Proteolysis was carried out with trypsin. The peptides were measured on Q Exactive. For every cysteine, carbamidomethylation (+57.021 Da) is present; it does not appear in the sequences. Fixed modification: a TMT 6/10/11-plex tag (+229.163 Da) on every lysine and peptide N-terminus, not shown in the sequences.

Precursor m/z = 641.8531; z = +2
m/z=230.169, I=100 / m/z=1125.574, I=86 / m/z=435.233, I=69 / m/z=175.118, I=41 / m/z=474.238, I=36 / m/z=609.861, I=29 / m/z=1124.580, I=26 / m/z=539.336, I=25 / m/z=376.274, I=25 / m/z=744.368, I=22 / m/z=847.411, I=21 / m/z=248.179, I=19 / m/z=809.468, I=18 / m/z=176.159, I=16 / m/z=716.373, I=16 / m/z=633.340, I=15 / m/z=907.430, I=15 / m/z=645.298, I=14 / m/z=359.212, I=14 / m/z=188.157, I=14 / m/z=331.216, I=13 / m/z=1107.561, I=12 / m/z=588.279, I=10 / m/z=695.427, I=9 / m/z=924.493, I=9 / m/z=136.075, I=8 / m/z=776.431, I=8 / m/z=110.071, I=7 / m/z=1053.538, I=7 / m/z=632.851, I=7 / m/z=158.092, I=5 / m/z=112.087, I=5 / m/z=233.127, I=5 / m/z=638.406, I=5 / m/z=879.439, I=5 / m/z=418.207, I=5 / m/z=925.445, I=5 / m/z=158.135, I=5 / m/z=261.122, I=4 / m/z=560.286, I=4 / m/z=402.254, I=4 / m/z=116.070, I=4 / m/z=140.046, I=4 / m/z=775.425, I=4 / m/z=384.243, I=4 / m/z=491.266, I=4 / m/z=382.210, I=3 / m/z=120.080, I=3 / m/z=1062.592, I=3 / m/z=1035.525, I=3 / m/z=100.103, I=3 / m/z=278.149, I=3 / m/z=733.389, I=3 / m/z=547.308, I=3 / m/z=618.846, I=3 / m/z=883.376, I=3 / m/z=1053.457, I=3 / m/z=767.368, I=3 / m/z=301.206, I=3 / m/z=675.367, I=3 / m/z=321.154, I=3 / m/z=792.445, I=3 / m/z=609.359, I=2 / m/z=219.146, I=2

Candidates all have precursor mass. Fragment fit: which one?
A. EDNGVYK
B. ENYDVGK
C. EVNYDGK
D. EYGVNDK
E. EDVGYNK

Which one? A, EDNGVYK. The matched b and y ions number 12 for A, 4 for B, 4 for C, 4 for D and 6 for E.

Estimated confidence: 99%
Assignments: 136.075 imm. Y; 230.169 cleaved tag; 331.216 a1; 359.212 b1; 376.274 y1; 474.238 b2; 539.336 y2; 560.286 a3; 588.279 b3; 632.851 precursor-H2O++; 633.340 precursor-NH3++; 638.406 y3; 645.298 b4; 695.427 y4; 716.373 a5; 744.368 b5; 792.445 y5-NH3; 809.468 y5; 879.439 a6; 907.430 b6; 924.493 y6